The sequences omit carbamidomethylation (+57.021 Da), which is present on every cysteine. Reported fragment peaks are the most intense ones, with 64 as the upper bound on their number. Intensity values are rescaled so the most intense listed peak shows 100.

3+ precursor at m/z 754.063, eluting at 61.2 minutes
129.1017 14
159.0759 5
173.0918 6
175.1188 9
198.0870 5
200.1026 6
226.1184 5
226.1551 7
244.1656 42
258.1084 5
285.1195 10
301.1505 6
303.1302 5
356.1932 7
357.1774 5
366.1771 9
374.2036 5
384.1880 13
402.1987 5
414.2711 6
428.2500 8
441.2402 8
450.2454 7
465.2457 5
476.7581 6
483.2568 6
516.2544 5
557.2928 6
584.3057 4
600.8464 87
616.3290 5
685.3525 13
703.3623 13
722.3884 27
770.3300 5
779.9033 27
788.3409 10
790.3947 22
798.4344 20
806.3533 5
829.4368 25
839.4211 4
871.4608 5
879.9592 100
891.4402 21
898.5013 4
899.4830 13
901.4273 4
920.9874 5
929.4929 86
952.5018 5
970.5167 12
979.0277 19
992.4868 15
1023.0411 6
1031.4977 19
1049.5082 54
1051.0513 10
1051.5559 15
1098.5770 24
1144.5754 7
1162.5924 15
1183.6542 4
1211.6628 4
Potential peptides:
#1 AEKVEQITAQLGTTSSSDGIPK [near certain, 99%]
Share of listed intensity explained: 46%
Bond coverage: 15 of 21
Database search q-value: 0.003
Residues the ladder does not order: A1-V4, S17-D18, G19-I20, P21-K22
Assigned peaks: 1049.5082 -> y11; 244.1656 -> y2; 779.9033 -> y16-NH3²⁺; 1098.5770 -> b10; 790.3947 -> y8; 891.4402 -> y9; 798.4344 -> b7; 1031.4977 -> y11-H2O; 1162.5924 -> y12; 992.4868 -> y10; 129.1017 -> y1-H2O; 899.4830 -> b8; 703.3623 -> y7; 685.3525 -> b6; 970.5167 -> b9; 441.2402 -> b8-H2O²⁺; 428.2500 -> b4; 450.2454 -> b8²⁺; 1144.5754 -> y12-H2O; 226.1551 -> y2-H2O; 414.2711 -> y4; 200.1026 -> internal AQ; 301.1505 -> internal TAQ; 173.0918 -> a2; 476.7581 -> b9-H2O²⁺; 557.2928 -> b5; 159.0759 -> internal GT; 516.2544 -> y11-H2O²⁺; 952.5018 -> b9-H2O; 258.1084 -> internal EQ; 357.1774 -> internal VEQ; 616.3290 -> y6; 1211.6628 -> b11

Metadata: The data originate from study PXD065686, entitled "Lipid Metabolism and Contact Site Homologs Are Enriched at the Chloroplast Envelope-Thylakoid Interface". Derived from Lathyrus oleraceus. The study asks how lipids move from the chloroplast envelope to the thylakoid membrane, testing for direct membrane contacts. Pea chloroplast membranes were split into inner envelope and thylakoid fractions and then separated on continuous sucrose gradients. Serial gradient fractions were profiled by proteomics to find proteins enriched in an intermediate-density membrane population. Conditions of this sample: material: chloroplast membrane fraction; extract: sucrose gradient membrane fraction, in-gel tryptic digest. Proteins were subjected to digestion with trypsin. Spectra from Orbitrap Eclipse.